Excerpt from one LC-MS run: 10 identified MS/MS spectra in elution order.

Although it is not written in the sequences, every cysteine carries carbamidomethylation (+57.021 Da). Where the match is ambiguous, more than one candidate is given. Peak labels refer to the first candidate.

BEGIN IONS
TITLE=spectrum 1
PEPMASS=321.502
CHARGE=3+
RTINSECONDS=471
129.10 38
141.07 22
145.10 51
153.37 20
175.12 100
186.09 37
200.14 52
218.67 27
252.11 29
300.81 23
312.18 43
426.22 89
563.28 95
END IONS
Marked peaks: 175.12 = y1 +R, 312.18 = y2 +H, 426.22 = y3 +N, 563.28 = y4 +H, 145.10 = a2, 186.09 = int. AN, 252.11 = int. HN
Possible sequences:
  TANIHNHR (very strong)
Modified residues: none; Calculated monoisotopic mass: 961.4842 Da; Intensity explained: 71%; Bond coverage: 4 of 7; From protein: GMP synthase [glutamine-hydrolyzing] (guaA, B4EY59)

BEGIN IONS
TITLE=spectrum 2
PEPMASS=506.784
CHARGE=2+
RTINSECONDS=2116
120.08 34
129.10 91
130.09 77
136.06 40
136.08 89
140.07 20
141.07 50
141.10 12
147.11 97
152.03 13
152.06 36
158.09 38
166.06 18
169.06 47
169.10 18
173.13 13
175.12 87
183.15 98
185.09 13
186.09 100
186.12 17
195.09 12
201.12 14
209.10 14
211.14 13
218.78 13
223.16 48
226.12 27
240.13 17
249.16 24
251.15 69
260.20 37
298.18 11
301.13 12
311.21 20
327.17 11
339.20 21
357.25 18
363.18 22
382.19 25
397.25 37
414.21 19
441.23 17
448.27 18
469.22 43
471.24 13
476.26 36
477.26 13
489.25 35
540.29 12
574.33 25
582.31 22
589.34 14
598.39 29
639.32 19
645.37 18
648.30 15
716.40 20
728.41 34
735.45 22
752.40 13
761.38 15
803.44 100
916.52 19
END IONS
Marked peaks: 147.11 = y1 +K, 260.20 = y2 +I, 397.25 = y3 +H, 728.41 = y6 +SMI, 186.09 = b2 +AN, 129.10 = y1-H2O, 130.09 = y1-NH3, 169.06 = b2-NH3, 158.09 = a2, 382.19 = int. MIH, 469.22 = int. SMIH
Possible sequences:
  ANVSMIHIK (very strong)
Modified residues: none; Calculated monoisotopic mass: 1011.5535 Da; Intensity explained: 31%; Bond coverage: 5 of 8; From protein: Glutamate/gamma-aminobutyrate antiporter (gadC, B4EWN6)

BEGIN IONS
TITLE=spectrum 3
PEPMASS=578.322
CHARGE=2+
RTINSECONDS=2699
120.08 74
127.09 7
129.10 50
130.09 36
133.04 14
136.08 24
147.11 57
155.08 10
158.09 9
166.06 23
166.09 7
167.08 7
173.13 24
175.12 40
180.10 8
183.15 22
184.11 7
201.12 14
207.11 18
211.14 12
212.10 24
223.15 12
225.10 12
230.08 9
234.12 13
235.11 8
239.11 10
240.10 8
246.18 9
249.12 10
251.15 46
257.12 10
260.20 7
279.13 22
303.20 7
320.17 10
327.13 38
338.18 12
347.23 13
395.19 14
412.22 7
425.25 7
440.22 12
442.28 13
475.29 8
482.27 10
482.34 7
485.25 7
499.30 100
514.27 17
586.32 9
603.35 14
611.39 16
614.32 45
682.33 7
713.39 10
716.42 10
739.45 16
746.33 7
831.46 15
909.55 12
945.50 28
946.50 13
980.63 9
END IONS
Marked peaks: 147.11 = y1 +K, 260.20 = y2 +L, 347.23 = y3 +S, 475.29 = y4 +Q, 603.35 = y5 +Q, 716.42 = y6 +I, 831.46 = y7 +D, 945.50 = y8 +N, 211.14 = b2 +LP, 440.22 = b4 +ND, 129.10 = y1-H2O, 130.09 = y1-NH3, 586.32 = y5-NH3, 183.15 = a2, 412.22 = a4, 327.13 = int. PND
Possible sequences:
  LPNDIQQSLK (very strong)
Modified residues: none; Calculated monoisotopic mass: 1154.6295 Da; Intensity explained: 29%; Bond coverage: 8 of 9; From protein: Paraquat-inducible protein B (pqiB, B4EVC9)
Likely co-fragmented peptide: IHSFESCGTVDGPGIR/3 at m/z 577.94, with 175.12 = y1, 251.15 = b2, 338.18 = b3, 442.28 = y4, 485.25 = b4, 499.30 = y5, 614.32 = y6, 713.39 = y7

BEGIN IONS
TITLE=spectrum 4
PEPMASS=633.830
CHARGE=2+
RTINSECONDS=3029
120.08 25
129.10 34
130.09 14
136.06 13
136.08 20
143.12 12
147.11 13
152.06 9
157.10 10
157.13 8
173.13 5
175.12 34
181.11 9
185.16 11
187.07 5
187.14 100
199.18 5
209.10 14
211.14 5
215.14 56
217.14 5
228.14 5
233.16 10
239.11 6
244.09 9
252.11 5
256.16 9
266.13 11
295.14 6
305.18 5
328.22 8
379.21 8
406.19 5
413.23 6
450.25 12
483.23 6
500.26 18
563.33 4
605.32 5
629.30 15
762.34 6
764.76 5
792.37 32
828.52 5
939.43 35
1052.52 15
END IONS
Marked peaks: 175.12 = y1 +R, 413.23 = y3 +TH, 500.26 = y4 +S, 629.30 = y5 +E, 792.37 = y6 +Y, 939.43 = y7 +F, 1052.52 = y8 +I, 215.14 = b2 +TL, 328.22 = b3 +I, 483.23 = y4-NH3, 187.14 = a2, 239.11 = int. TH, 120.08 = imm. F, 136.08 = imm. Y
Possible sequences:
  TLIFYESTHR (very strong)
Modified residues: none; Calculated monoisotopic mass: 1265.6404 Da; Intensity explained: 57%; Bond coverage: 7 of 9; From protein: Ribosomal RNA small subunit methyltransferase I (rsmI, B4EXP3)

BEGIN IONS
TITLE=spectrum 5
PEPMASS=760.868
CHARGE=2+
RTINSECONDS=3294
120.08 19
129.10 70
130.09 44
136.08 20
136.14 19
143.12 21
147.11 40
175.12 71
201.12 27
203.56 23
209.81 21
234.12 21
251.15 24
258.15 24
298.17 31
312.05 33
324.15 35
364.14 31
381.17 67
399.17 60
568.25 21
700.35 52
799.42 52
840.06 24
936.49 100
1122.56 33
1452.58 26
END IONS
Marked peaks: 175.12 = y1 +R, 700.35 = y6, 799.42 = y7 +V, 936.49 = y8 +H, 1122.56 = y9 +W, 399.17 = b3 +NFH, 381.17 = b3-H2O, 234.12 = a2, 324.15 = int. HW, 120.08 = imm. F
Possible sequences:
  NFHWHVSGPHFR (strong)
Modified residues: none; Calculated monoisotopic mass: 1519.7221 Da; Intensity explained: 50%; Bond coverage: 5 of 11; From protein: Ferritin-like protein (PMI1804, B4EZH1)

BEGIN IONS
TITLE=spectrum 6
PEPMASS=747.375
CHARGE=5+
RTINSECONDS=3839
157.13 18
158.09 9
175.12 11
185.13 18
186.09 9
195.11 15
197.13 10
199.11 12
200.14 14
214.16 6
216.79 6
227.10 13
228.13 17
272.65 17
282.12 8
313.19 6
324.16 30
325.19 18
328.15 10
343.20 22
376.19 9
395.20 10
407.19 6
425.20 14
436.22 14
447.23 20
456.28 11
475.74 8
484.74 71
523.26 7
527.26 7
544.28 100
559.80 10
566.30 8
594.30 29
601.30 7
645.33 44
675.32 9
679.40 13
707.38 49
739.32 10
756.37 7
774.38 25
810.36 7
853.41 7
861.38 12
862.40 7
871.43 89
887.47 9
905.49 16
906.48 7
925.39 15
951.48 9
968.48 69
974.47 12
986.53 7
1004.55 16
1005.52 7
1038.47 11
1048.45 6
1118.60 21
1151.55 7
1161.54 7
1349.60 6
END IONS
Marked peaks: 175.12 = y1 +R, 376.19 = y3 +NS, 447.23 = y4 +A, 544.28 = y5 +P, 272.65 = y5++, 645.33 = y6 +T, 774.38 = y7 +E, 871.43 = y8 +P, 436.22 = y8++, 968.48 = y9 +P, 484.74 = y9++, 185.13 = b2 +LA, 313.19 = b3 +Q, 594.30 = b6 +SGH, 707.38 = b7 +L, 905.49 = b9 +PT, 1004.55 = b10 +V, 1118.60 = b11 +N, 559.80 = b11++, 158.09 = y1-NH3, 527.26 = y5-NH3, 756.37 = y7-H2O, 853.41 = y8-H2O, 475.74 = y9-H2O++, 887.47 = b9-H2O, 986.53 = b10-H2O, 157.13 = a2, 566.30 = a6, 186.09 = int. NA, 195.11 = int. PP, 199.11 = int. PT, 200.14 = int. NL-CO, 227.10 = int. PE, 228.13 = int. NL, 282.12 = int. SGH, 324.16 = int. PPE, 328.15 = int. PET, 395.20 = int. SGHL, 425.20 = int. PPET
Possible sequences:
  LAQSGHLPTVNLNASTGVSNSHNHGSALPPETPANSR (strong)
Modified residues: none; Calculated monoisotopic mass: 3731.8364 Da; Intensity explained: 78%; Bond coverage: 15 of 36; From protein: Outer membrane protein TolC (tolC, B4EW37)
Likely co-fragmented peptide: LTQLLDAGM[Oxidation]NVM[Oxidation]R/2 at m/z 747.38, with 343.20 = b3, 456.28 = b4, 739.32 = y6, 810.36 = y7, 925.39 = y8, 1038.47 = y9, 1151.55 = y10

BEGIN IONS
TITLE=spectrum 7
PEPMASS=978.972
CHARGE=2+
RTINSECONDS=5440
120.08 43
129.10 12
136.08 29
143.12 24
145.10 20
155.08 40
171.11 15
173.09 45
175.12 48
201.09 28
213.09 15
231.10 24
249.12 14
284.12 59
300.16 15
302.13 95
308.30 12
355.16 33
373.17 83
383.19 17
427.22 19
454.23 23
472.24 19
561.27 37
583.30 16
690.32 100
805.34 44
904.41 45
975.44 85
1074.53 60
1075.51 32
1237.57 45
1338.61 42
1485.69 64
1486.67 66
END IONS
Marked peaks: 175.12 = y1 +R, 561.27 = y5, 690.32 = y6 +E, 805.34 = y7 +D, 904.41 = y8 +V, 975.44 = y9 +A, 1074.53 = y10 +V, 1237.57 = y11 +Y, 1338.61 = y12 +T, 1485.69 = y13 +F, 173.09 = b2 +AT, 302.13 = b3 +E, 373.17 = b4 +A, 472.24 = b5 +V, 155.08 = b2-H2O, 284.12 = b3-H2O, 355.16 = b4-H2O, 454.23 = b5-H2O, 145.10 = a2, 143.12 = int. AV-CO, 171.11 = int. AV, 201.09 = int. EA, 213.09 = int. TE-H2O, 231.10 = int. TE, 249.12 = int. FT, 300.16 = int. EAV, 120.08 = imm. F, 136.08 = imm. Y
Possible sequences:
  ATEAVFTYVAVDENNSAR (very strong)
Modified residues: none; Calculated monoisotopic mass: 1955.9225 Da; Intensity explained: 87%; Bond coverage: 13 of 17; From protein: Acyl-CoA thioester hydrolase (PMI1354, B4EWI4)

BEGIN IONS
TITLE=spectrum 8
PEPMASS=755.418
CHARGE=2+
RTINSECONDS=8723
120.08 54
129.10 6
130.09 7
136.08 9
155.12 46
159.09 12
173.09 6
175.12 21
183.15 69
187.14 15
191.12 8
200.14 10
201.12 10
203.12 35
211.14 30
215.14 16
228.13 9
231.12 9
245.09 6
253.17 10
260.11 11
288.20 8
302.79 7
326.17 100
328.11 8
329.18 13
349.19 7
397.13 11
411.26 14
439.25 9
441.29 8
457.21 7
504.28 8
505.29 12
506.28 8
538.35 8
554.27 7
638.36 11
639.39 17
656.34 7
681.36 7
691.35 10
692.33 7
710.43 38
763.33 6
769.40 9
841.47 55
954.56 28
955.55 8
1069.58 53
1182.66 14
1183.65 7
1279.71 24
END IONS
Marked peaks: 175.12 = y1 +R, 288.20 = y2 +L, 538.35 = y4 +HL, 639.39 = y5 +T, 710.43 = y6 +A, 841.47 = y7 +M, 954.56 = y8 +I, 1069.58 = y9 +D, 1182.66 = y10 +L, 1279.71 = y11 +P, 231.12 = b2 +VM, 203.12 = a2, 326.17 = int. PLD, 439.25 = int. PLDI, 457.21 = int. MPLD
Possible sequences:
  VMPLDIMATHLLR (very strong)
Modified residues: none; Calculated monoisotopic mass: 1508.8207 Da; Intensity explained: 46%; Bond coverage: 10 of 12; From protein: Na(+)-translocating NADH-quinone reductase subunit A (nqrA, B4EUT4)

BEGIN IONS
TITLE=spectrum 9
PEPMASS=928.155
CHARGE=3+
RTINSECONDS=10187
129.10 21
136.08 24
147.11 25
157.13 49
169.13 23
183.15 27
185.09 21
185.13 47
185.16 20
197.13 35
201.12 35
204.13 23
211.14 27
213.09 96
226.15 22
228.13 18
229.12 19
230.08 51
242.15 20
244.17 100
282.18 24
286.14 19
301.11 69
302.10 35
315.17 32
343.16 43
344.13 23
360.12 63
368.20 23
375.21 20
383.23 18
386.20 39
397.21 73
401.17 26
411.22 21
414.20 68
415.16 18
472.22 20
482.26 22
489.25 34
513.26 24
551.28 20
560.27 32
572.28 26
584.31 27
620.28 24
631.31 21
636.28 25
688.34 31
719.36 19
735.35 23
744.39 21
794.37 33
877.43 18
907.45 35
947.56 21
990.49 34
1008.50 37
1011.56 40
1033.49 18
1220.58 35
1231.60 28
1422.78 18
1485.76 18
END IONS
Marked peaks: 147.11 = y1 +K, 204.13 = y2 +G, 551.28 = y5 +SM[Oxidation]I, 688.34 = y6 +H, 1011.56 = y9 +PIL, 230.08 = b3 +GGD, 343.16 = b4 +I, 414.20 = b5 +A, 129.10 = y1-H2O, 947.56 = y9-CH4SO, 315.17 = a4, 386.20 = a5
Possible sequences:
  GGDIALGIGDEVLSPVMFPILHSM[Oxidation]IGK (strong)
Modified residues: oxidation on M24; Calculated monoisotopic mass: 2781.4445 Da; Intensity explained: 20%; Bond coverage: 8 of 26; From protein: Peptidase T (pepT, B4EVF6)
Likely co-fragmented peptide: YPLADYALTPDMAIVDANLVM[Oxidation]NMPK/3 at m/z 928.12, with 244.17 = y2, 375.21 = y3, 489.25 = y4, 560.27 = b5, 636.28 = y5, 735.35 = y6, 794.37 = b7, 907.45 = b8, 1008.50 = b9, 1220.58 = b11

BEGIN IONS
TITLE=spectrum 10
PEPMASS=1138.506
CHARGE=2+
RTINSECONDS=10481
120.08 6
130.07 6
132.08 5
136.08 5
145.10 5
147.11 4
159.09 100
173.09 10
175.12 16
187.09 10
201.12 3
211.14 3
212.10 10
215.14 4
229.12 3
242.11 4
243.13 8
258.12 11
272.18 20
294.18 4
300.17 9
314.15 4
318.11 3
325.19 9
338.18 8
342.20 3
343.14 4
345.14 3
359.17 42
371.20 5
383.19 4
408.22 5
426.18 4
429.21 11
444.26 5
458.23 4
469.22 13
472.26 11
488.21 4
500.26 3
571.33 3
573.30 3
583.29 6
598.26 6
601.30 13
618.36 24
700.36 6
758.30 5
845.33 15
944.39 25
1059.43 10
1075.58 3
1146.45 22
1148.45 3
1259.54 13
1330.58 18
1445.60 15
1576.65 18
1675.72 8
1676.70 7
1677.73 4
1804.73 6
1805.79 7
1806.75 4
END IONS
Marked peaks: 175.12 = y1 +R, 338.18 = y2 +Y, 469.22 = y3 +M, 598.26 = y4 +E, 758.30 = y5 +C, 845.33 = y6 +S, 944.39 = y7 +V, 1059.43 = y8 +D, 1146.45 = y9 +S, 1259.54 = y10 +L, 1330.58 = y11 +A, 1445.60 = y12 +D, 1576.65 = y13 +M, 1675.72 = y14 +V, 1804.73 = y15 +E, 173.09 = b2 +TA, 359.17 = b3 +W, 472.26 = b4 +I, 601.30 = b5 +E, 700.36 = b6 +V, 583.29 = b5-H2O, 145.10 = a2, 444.26 = a4, 573.30 = a5, 201.12 = int. LS, 215.14 = int. IE-CO, 229.12 = int. EV, 243.13 = int. IE, 258.12 = int. AW, 272.18 = int. WI-CO, 300.17 = int. WI, 318.11 = int. MDA, 342.20 = int. IEV, 371.20 = int. AWI, 429.21 = int. WIE, 136.08 = imm. Y, 159.09 = imm. W
Possible sequences:
  TAWIEVMDALSDVSCEMYR (very strong)
Modified residues: only the fixed ones; Calculated monoisotopic mass: 2274.9959 Da; Intensity explained: 76%; Bond coverage: 17 of 18; From protein: Phosphoenolpyruvate carboxylase (ppc, B4F183)

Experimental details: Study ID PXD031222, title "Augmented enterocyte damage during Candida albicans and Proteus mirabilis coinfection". The study's record names Candida albicans and Proteus mirabilis HI4320. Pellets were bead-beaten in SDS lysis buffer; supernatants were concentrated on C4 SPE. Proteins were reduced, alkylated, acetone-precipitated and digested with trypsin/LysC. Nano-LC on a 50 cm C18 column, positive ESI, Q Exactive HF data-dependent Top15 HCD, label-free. Sample conditions: strain: HI4320; medium: KBM cell culture medium; treatment: none (unconditioned medium); time: 5 h. Enzymatic digestion was performed using trypsin. The instrument in this experiment was Q Exactive HF.